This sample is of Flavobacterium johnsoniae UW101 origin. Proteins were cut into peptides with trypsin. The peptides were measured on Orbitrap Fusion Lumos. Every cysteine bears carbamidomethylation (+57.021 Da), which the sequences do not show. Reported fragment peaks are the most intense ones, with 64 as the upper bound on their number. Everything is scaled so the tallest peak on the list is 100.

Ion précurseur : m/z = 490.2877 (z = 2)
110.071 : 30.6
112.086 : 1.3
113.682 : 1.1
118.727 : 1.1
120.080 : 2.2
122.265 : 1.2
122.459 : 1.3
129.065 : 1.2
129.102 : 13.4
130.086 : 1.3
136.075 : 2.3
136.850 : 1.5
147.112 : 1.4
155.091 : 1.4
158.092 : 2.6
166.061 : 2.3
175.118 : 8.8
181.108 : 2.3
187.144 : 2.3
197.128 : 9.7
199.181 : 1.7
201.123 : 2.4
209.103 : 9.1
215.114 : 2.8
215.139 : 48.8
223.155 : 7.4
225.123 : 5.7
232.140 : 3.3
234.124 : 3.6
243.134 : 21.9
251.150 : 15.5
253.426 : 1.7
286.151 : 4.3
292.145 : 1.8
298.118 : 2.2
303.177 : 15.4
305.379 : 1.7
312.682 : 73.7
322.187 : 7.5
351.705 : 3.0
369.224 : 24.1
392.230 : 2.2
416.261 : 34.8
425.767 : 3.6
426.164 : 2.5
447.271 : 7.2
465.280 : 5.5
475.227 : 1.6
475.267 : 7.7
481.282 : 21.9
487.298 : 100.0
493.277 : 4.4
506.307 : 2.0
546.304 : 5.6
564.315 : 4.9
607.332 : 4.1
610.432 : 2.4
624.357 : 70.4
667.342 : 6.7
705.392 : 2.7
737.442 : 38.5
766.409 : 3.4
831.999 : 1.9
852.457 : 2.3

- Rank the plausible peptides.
  EILHALAGR
Estimated confidence: 99%

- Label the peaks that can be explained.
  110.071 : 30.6 H immonium
112.086 : 1.3 R-NH3 immonium
113.682 : 1.1 n/a
118.727 : 1.1 n/a
120.080 : 2.2 n/a
122.265 : 1.2 n/a
122.459 : 1.3 n/a
129.065 : 1.2 internal AG
129.102 : 13.4 n/a
130.086 : 1.3 n/a
136.075 : 2.3 n/a
136.850 : 1.5 n/a
147.112 : 1.4 n/a
155.091 : 1.4 n/a
158.092 : 2.6 y1-NH3
166.061 : 2.3 n/a
175.118 : 8.8 y1
181.108 : 2.3 internal HA-CO
187.144 : 2.3 n/a
197.128 : 9.7 n/a
199.181 : 1.7 n/a
201.123 : 2.4 n/a
209.103 : 9.1 internal HA
215.114 : 2.8 y2-NH3
215.139 : 48.8 a2
223.155 : 7.4 internal LH-CO
225.123 : 5.7 b2-H2O
232.140 : 3.3 y2
234.124 : 3.6 n/a
243.134 : 21.9 b2
251.150 : 15.5 internal LH
253.426 : 1.7 n/a
286.151 : 4.3 y3-NH3
292.145 : 1.8 n/a
298.118 : 2.2 n/a
303.177 : 15.4 y3
305.379 : 1.7 n/a
312.682 : 73.7 y6^2
322.187 : 7.5 internal LHA
351.705 : 3.0 n/a
369.224 : 24.1 y7^2
392.230 : 2.2 n/a
416.261 : 34.8 y4
425.767 : 3.6 y8^2
426.164 : 2.5 n/a
447.271 : 7.2 n/a
465.280 : 5.5 a4
475.227 : 1.6 n/a
475.267 : 7.7 b4-H2O
481.282 : 21.9 parent-H2O^2
487.298 : 100.0 y5
493.277 : 4.4 b4
506.307 : 2.0 n/a
546.304 : 5.6 b5-H2O
564.315 : 4.9 b5
607.332 : 4.1 y6-NH3
610.432 : 2.4 n/a
624.357 : 70.4 y6
667.342 : 6.7 n/a
705.392 : 2.7 n/a
737.442 : 38.5 y7
766.409 : 3.4 n/a
831.999 : 1.9 n/a
852.457 : 2.3 n/a

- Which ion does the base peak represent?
  You are looking at y5 at m/z 487.298, which corresponds to the last 5 residues (ALAGR), charge 1+.

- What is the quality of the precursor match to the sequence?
  The calculated m/z equals 490.2878; accordingly, the error equals -0.2 ppm.